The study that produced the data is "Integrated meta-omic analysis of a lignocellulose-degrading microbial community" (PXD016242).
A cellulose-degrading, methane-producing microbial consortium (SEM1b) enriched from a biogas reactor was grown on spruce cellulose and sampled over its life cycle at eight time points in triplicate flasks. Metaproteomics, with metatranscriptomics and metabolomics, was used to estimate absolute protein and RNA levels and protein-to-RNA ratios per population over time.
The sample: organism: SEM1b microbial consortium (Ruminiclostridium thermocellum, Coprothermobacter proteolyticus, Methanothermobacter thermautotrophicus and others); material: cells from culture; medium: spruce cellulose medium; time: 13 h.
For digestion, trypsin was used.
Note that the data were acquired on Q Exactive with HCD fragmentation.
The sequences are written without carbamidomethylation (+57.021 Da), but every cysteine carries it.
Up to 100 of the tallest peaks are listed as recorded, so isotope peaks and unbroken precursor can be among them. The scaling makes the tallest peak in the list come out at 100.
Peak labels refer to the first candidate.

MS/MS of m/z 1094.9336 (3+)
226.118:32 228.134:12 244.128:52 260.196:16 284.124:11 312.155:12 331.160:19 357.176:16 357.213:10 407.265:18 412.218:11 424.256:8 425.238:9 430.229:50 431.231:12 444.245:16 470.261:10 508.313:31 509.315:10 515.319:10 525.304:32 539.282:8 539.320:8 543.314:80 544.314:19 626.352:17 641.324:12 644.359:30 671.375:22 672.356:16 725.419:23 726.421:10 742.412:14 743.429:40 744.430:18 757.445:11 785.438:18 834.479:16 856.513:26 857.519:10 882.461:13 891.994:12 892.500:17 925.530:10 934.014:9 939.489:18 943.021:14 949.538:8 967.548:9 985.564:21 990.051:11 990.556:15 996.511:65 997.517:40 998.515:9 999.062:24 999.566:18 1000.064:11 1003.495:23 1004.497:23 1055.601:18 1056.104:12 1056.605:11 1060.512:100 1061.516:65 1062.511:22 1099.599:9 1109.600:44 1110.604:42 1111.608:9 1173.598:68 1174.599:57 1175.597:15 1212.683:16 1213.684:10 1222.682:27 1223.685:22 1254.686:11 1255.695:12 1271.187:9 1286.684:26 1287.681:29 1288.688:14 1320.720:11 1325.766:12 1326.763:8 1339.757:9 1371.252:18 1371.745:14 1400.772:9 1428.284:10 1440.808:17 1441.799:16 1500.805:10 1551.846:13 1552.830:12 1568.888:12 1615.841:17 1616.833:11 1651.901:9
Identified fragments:
y2	260.196
y3	407.265
y4	508.313
y5	671.375
y6	742.412
y9	1003.495
y10	1060.512
y11	1173.598
y12	1286.684
y14	1500.805
y15	1615.841
b4	430.229
b5	543.314
b6	644.359
b7	743.429
b8	856.513
b9	985.564
b10	1099.599
b11	1212.683
b12	1325.766
b14	1568.888
b15^2	834.479
b16^2	891.994
b18^2	999.062
b19^2	1055.601
b24^2	1271.187
y9-CH4SO	939.489
y10-CH4SO	996.511
y11-CH4SO	1109.600
y12-CH4SO	1222.682
y15-CH4SO	1551.846
b3-H2O	284.124
b4-H2O	412.218
b5-H2O	525.304
b6-H2O	626.352
b7-H2O	725.419
b9-H2O	967.548
b17-NH3^2	934.014
b18-H2O^2	990.051
a5	515.319
int. NL	228.134
int. DK	244.128
int. SDK	331.160
int. IEN	357.176
int. DKI	357.213
int. SDKI	444.245
int. IENL	470.261
b4 M+1	431.231
y4 M+1	509.315
b5 M+1	544.314
b7-H2O M+1	726.421
b7 M+1	744.430
b8 M+1	857.519
b16^2 M+1	892.500
b18-H2O^2 M+1	990.556
y10-CH4SO M+1	997.517
y10-CH4SO M+2	998.515
b18^2 M+1	999.566
b18^2 M+2	1000.064
y9 M+1	1004.497
b19^2 M+1	1056.104
b19^2 M+2	1056.605
y10 M+1	1061.516
y10 M+2	1062.511
y11-CH4SO M+1	1110.604
y11-CH4SO M+2	1111.608
y11 M+1	1174.599
y11 M+2	1175.597
b11 M+1	1213.684
y12-CH4SO M+1	1223.685
y12 M+1	1287.681
y12 M+2	1288.688
b12 M+1	1326.763
y15 M+1	1616.833
Candidate peptides:
  VSDKITVIENLLDKVDTLIIGGGM(ox)AYTFLK, 99%
Modifications: oxidation on M24
Elemental formula: C149H248N34O46S
Share of listed intensity explained: 84%
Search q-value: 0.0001
Protein match: Phosphoglycerate kinase (pgk, L7VTZ3)
Order taken from the database: V1-K4, D13-K14, T17-L18, G22-M24, L29-K30